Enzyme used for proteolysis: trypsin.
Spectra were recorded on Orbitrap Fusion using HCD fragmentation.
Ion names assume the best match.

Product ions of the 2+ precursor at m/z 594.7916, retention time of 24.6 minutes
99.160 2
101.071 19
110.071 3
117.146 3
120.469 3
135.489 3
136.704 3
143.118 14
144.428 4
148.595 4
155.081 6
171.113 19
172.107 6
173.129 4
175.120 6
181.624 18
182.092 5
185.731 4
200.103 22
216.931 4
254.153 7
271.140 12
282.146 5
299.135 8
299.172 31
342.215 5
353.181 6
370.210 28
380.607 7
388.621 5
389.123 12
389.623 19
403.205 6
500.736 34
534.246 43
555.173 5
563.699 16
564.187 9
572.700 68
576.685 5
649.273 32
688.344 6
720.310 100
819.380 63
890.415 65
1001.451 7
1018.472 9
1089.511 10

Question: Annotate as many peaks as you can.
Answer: 175.12: y1 | 403.21: y3 | 534.25: y4 | 649.27: y5 | 720.31: y6 | 819.38: y7 | 890.42: y8 | 1018.47: y9 | 1089.51: y10 | 171.11: b2 | 299.17: b3 | 370.21: b4 | 1001.45: y9-NH3 | 500.74: y9-H2O++ | 282.15: b3-NH3 | 353.18: b4-NH3 | 143.12: a2 | 342.22: a4 | 172.11: int(AQ-CO) | 200.10: int(AQ) | 271.14: int(AQA) | 101.07: Imm-Q

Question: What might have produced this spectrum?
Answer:
#1 VAQAVADMNNR: 0.99

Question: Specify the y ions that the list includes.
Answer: y1, y3, y4, y5, y6, y7, y8, y9 and y10.

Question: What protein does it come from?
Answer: J domain-containing protein (At1g21660, A0A178W8I1), residues 400 to 410 (shared; other genes: 3).